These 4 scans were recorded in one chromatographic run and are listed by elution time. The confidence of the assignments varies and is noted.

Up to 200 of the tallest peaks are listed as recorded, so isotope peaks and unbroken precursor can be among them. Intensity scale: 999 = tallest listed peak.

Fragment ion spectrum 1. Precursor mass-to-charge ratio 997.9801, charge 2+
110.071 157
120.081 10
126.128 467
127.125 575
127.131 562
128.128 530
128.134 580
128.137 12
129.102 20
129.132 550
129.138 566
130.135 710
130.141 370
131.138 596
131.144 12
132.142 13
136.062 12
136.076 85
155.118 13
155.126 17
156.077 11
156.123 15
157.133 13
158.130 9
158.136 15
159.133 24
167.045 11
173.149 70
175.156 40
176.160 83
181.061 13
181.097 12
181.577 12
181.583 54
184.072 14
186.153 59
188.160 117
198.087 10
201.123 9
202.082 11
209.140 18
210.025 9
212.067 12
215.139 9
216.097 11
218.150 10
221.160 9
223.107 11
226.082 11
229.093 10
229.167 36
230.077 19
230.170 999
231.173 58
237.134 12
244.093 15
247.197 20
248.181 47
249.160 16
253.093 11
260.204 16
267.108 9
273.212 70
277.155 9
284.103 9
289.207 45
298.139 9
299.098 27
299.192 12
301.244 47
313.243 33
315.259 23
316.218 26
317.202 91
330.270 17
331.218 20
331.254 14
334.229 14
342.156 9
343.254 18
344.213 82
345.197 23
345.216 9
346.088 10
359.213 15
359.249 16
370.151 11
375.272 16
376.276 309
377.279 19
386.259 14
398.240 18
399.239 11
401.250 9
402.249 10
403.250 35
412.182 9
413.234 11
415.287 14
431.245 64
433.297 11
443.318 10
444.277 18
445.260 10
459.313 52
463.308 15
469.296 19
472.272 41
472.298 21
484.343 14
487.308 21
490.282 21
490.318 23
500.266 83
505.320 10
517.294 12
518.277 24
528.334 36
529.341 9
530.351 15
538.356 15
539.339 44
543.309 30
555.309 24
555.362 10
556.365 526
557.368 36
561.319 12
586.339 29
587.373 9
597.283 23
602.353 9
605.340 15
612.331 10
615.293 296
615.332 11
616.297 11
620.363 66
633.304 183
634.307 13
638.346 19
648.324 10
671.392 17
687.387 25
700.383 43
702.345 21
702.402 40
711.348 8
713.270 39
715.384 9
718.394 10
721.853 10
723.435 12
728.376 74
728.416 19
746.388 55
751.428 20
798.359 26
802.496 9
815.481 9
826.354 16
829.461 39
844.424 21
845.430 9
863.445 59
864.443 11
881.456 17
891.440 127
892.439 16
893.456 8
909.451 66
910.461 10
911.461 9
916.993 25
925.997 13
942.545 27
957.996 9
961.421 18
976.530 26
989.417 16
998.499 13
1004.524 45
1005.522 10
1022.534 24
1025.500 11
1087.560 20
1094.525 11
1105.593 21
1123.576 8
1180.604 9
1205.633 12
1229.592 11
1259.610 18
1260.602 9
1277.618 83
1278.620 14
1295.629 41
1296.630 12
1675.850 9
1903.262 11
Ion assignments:
376.276 y1
620.363 y3
317.202 b1
431.245 b2
518.277 b3
633.304 b4
746.388 b5
909.451 b6
1022.534 b7
359.249 y1-NH3
459.313 y2-CH4SO
556.365 y3-CH4SO
602.353 y3-H2O
671.392 y4-CH4SO
728.416 y5-CH4SO
413.234 b2-H2O
500.266 b3-H2O
615.293 b4-H2O
728.376 b5-H2O
891.440 b6-H2O
1004.524 b7-H2O
1277.618 b10-H3PO4
289.207 a1
403.250 a2
490.282 a3
718.394 a5
881.456 a6
136.076 imm. Y
230.170 cleaved tag
126.128 reporter ion
127.125 reporter ion
127.131 reporter ion
128.128 reporter ion
128.134 reporter ion
128.137 reporter ion
129.132 reporter ion
129.138 reporter ion
130.135 reporter ion
130.141 reporter ion
131.138 reporter ion
131.144 reporter ion
132.142 reporter ion M+1
231.173 cleaved tag M+1
377.279 y1 M+1
557.368 y3-CH4SO M+1
616.297 b4-H2O M+1
634.307 b4 M+1
892.439 b6-H2O M+1
910.461 b6 M+1
911.461 b6 M+2
1005.522 b7-H2O M+1
1278.620 b10-H3PO4 M+1
Hits: {"(+229.16)-SNSDIYIT(+79.97)GDPM(+15.99)K(+229.16)": "80%", "(+229.16)-SNS(+79.97)DIYITGDPM(+15.99)K(+229.16)": "15%"}
Taxon: Plasmodium falciparum

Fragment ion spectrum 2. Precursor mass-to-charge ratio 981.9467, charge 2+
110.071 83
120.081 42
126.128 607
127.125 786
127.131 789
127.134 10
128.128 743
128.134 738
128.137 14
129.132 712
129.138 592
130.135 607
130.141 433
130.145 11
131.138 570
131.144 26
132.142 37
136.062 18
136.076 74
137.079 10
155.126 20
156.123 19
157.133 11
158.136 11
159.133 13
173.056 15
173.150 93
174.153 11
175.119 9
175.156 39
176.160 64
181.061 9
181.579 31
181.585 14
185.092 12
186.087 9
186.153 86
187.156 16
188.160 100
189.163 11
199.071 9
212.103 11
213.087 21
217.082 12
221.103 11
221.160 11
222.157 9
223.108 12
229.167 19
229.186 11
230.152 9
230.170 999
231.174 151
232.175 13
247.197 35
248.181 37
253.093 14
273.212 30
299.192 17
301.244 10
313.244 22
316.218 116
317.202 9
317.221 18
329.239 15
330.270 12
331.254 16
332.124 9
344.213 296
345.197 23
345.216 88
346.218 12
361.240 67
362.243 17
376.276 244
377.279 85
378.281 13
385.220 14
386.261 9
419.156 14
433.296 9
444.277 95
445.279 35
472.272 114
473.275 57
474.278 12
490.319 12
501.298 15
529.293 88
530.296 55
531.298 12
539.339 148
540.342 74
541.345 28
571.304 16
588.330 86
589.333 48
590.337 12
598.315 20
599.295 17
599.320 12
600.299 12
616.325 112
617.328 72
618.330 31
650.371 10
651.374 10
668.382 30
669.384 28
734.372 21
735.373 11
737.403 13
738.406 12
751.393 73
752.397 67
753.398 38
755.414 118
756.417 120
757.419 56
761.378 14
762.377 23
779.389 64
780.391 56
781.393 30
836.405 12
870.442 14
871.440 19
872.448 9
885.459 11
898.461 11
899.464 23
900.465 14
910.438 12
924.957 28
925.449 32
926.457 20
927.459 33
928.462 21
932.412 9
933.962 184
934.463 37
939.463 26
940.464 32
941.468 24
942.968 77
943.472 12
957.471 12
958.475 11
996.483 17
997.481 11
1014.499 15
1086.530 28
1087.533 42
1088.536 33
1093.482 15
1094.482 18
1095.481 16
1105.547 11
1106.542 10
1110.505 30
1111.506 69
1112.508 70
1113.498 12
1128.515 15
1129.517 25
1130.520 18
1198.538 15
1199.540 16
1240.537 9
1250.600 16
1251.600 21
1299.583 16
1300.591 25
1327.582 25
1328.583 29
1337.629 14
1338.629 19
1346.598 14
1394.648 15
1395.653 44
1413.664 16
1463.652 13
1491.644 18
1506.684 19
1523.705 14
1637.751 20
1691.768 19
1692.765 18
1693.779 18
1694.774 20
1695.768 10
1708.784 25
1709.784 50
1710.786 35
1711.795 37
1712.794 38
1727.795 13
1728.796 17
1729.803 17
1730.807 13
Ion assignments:
376.276 y1
539.339 y2
668.382 y3
755.414 y4
870.442 y5
344.213 b1
472.272 b2
529.293 b3
616.325 b4
779.389 b5
650.371 y3-H2O
737.403 y4-H2O
939.463 y6-H3PO4
1086.530 y7-H3PO4
598.315 b4-H2O
599.295 b4-NH3
761.378 b5-H2O
1110.505 b8-H3PO4
316.218 a1
444.277 a2
501.298 a3
588.330 a4
751.393 a5
120.081 imm. F
136.076 imm. Y
230.170 cleaved tag
126.128 reporter ion
127.125 reporter ion
127.131 reporter ion
127.134 reporter ion
128.128 reporter ion
128.134 reporter ion
128.137 reporter ion
129.132 reporter ion
129.138 reporter ion
130.135 reporter ion
130.141 reporter ion
130.145 reporter ion
131.138 reporter ion
131.144 reporter ion
132.142 reporter ion M+1
137.079 imm. Y M+1
231.174 cleaved tag M+1
232.175 cleaved tag M+2
317.221 a1 M+1
345.216 b1 M+1
346.218 b1 M+2
377.279 y1 M+1
378.281 y1 M+2
445.279 a2 M+1
473.275 b2 M+1
474.278 b2 M+2
530.296 b3 M+1
531.298 b3 M+2
540.342 y2 M+1
541.345 y2 M+2
589.333 a4 M+1
590.337 a4 M+2
599.320 b4-H2O M+1
600.299 b4-NH3 M+1
617.328 b4 M+1
618.330 b4 M+2
738.406 y4-H2O M+1
752.397 a5 M+1
753.398 a5 M+2
780.391 b5 M+1
781.393 b5 M+2
Hits: {"(+229.16)-NQGSYFS(+79.97)DSEYK(+229.16)": "98%"}
Elemental formula: C78[13C]8H126N17[15N]2O31P; Precursor error: -1.3 ppm; Bonds covered: 10 of 11; Taxon: Plasmodium falciparum

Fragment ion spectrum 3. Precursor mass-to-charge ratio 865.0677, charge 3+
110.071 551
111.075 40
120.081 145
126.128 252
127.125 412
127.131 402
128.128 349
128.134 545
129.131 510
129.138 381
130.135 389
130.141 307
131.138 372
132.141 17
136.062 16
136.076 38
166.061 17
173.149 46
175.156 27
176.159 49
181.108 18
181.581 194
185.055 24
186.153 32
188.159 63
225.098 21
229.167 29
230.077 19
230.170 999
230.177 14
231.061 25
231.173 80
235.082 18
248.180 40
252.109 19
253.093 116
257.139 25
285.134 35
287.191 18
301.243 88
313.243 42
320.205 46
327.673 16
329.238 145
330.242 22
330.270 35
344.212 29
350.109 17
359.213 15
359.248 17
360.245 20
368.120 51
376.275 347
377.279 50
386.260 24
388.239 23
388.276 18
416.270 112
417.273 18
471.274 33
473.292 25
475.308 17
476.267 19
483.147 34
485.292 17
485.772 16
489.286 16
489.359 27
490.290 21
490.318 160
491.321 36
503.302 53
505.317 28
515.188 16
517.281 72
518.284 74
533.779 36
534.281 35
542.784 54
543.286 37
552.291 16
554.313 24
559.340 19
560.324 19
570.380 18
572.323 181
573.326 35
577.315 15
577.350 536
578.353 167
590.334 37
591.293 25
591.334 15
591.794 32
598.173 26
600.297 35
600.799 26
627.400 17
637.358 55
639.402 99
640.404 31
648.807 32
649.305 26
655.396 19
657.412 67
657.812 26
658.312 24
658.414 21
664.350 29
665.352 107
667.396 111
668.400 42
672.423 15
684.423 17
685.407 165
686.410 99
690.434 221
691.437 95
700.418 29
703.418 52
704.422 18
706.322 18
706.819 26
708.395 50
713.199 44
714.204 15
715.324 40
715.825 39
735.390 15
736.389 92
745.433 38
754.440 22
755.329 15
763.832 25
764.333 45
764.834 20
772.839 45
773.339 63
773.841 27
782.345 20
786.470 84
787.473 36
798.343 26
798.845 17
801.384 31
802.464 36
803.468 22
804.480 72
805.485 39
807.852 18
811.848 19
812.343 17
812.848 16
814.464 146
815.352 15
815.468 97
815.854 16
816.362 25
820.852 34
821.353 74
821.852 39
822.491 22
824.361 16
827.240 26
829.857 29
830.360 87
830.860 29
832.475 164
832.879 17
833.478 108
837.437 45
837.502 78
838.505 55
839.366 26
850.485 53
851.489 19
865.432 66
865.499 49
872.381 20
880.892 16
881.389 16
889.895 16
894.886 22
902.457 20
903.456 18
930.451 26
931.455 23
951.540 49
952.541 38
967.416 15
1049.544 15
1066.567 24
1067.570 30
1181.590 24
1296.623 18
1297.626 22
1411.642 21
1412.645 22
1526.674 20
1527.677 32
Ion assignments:
376.275 y1
490.318 y2
577.350 y3
690.434 y4
837.502 y5
951.540 y6
1066.567 y7
1181.590 y8
1296.623 y9
1411.642 y10
706.322 y10++
1526.674 y11
329.238 b1
416.270 b2
503.302 b3
930.451 b6
359.248 y1-NH3
473.292 y2-NH3
559.340 y3-H2O
560.324 y3-NH3
672.423 y4-H2O
1049.544 y7-NH3
755.329 y11-NH3++
485.292 b3-H2O
572.323 b4-H3PO4
685.407 b5-H3PO4
832.475 b6-H3PO4
542.784 b8-H3PO4++
600.297 b9-H3PO4++
657.812 b10-H3PO4++
715.324 b11-H3PO4++
772.839 b12-H3PO4++
829.857 b13-H3PO4++
301.243 a1
388.276 a2
475.308 a3
902.457 a6
225.098 internal HD-CO
230.077 internal DN
231.061 internal DD
253.093 internal HD
257.139 internal FH-CO
285.134 internal FH
350.109 internal SS(+79.97)L-H2O
368.120 internal SS(+79.97)L
483.147 internal HDDD
515.188 internal SS(+79.97)LF
110.071 imm. H
120.081 imm. F
230.170 cleaved tag
126.128 reporter ion
127.125 reporter ion
127.131 reporter ion
128.128 reporter ion
128.134 reporter ion
129.131 reporter ion
129.138 reporter ion
130.135 reporter ion
130.141 reporter ion
131.138 reporter ion
111.075 imm. H M+1
132.141 reporter ion M+1
231.173 cleaved tag M+1
330.242 b1 M+1
377.279 y1 M+1
417.273 b2 M+1
491.321 y2 M+1
543.286 b8-H3PO4++ M+1
573.326 b4-H3PO4 M+1
578.353 y3 M+1
600.799 b9-H3PO4++ M+1
658.312 b10-H3PO4++ M+1
686.410 b5-H3PO4 M+1
691.437 y4 M+1
706.819 y10++ M+1
715.825 b11-H3PO4++ M+1
773.339 b12-H3PO4++ M+1
773.841 b12-H3PO4++ M+2
833.478 b6-H3PO4 M+1
838.505 y5 M+1
903.456 a6 M+1
931.455 b6 M+1
952.541 y6 M+1
1067.570 y7 M+1
1297.626 y9 M+1
1412.645 y10 M+1
1527.677 y11 M+1
Hits: {"(+229.16)-VSSS(+79.97)LFHDDDDDNFISNK(+229.16)": "98%"}
Elemental formula: C103[13C]8H168N25[15N]2O42P; Precursor error: +1.0 ppm; Bonds covered: 15 of 17; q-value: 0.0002; Taxon: Plasmodium falciparum

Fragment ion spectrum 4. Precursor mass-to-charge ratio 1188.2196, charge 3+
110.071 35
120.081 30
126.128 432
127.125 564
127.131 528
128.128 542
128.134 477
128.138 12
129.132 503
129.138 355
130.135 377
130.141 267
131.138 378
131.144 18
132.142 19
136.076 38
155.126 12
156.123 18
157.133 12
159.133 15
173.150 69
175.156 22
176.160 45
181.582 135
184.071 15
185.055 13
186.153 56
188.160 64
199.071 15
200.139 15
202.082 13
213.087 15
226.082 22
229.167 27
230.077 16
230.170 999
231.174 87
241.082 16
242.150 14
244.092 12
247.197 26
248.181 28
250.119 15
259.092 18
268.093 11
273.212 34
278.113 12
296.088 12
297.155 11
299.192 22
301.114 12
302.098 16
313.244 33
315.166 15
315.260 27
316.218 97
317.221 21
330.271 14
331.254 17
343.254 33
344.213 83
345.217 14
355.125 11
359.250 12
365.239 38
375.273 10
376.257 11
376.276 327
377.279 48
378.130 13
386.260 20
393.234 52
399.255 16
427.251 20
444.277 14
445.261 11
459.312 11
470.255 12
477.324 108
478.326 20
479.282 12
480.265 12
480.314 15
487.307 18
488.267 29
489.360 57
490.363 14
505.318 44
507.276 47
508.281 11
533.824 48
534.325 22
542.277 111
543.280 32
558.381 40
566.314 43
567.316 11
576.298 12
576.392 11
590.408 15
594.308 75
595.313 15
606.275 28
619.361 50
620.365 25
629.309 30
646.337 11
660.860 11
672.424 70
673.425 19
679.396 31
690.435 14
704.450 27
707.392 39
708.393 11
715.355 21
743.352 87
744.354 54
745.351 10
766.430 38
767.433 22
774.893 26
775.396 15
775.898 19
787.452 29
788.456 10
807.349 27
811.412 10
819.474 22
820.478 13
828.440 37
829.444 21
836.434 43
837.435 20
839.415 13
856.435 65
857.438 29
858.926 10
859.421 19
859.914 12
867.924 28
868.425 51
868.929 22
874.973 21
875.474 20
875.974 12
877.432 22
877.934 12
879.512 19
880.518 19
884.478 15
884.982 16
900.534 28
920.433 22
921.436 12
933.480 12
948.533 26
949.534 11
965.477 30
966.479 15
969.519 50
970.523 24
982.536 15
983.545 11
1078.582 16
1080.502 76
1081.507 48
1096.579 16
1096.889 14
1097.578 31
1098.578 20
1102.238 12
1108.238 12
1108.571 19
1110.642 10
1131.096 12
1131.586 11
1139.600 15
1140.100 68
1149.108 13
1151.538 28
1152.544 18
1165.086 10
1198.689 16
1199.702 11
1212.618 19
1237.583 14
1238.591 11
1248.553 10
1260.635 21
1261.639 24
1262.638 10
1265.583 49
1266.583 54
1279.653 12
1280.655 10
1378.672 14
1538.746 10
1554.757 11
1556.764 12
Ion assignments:
376.276 y1
505.318 y2
619.361 y3
766.430 y4
879.512 y5
344.213 b1
606.275 b3
807.349 b5
920.433 b6
359.250 y1-NH3
487.307 y2-H2O
948.533 y6-H3PO4
427.251 b2-CH4SO
542.277 b3-CH4SO
629.309 b4-CH4SO
743.352 b5-CH4SO
856.435 b6-CH4SO
969.519 b7-CH4SO
1097.578 b8-CH4SO
1554.757 b12-CH4SO
316.218 a1
120.081 imm. F
230.170 cleaved tag
126.128 reporter ion
127.125 reporter ion
127.131 reporter ion
128.128 reporter ion
128.134 reporter ion
128.138 reporter ion
129.132 reporter ion
129.138 reporter ion
130.135 reporter ion
130.141 reporter ion
131.138 reporter ion
131.144 reporter ion
132.142 reporter ion M+1
231.174 cleaved tag M+1
317.221 a1 M+1
345.217 b1 M+1
377.279 y1 M+1
543.280 b3-CH4SO M+1
620.365 y3 M+1
744.354 b5-CH4SO M+1
745.351 b5-CH4SO M+2
767.433 y4 M+1
857.438 b6-CH4SO M+1
880.518 y5 M+1
921.436 b6 M+1
949.534 y6-H3PO4 M+1
970.523 b7-CH4SO M+1
1098.578 b8-CH4SO M+1
Hits: {"(+229.16)-NM(+15.99)DSNLLQNEVDMK(+229.16)S(+79.97)NES(+79.97)LFNEK(+229.16)": "98%"}
Elemental formula: C135[13C]12H241N34[15N]3O56P2S2; Precursor error: -0.2 ppm; Bonds covered: 9 of 22; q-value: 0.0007; Taxon: Plasmodium falciparum

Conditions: Material from Plasmodium falciparum 3D7 was analysed. Sample conditions: strain: 3D7 DiCre PP7-HA:loxP; material: schizonts (saponin-lysed parasite pellet); medium: RPMI 1640 with Albumax II in human erythrocytes; extract: SMOAC phosphopeptide enrichment, basic reversed-phase fractionation; tmt channels: vehicle (DMSO) vs rapamycin-induced PP7 disruption, 5 each; fraction: fraction 4. The peptides come from proteins digested with trypsin. Fragmentation was carried out by HCD, with Orbitrap Eclipse as the instrument.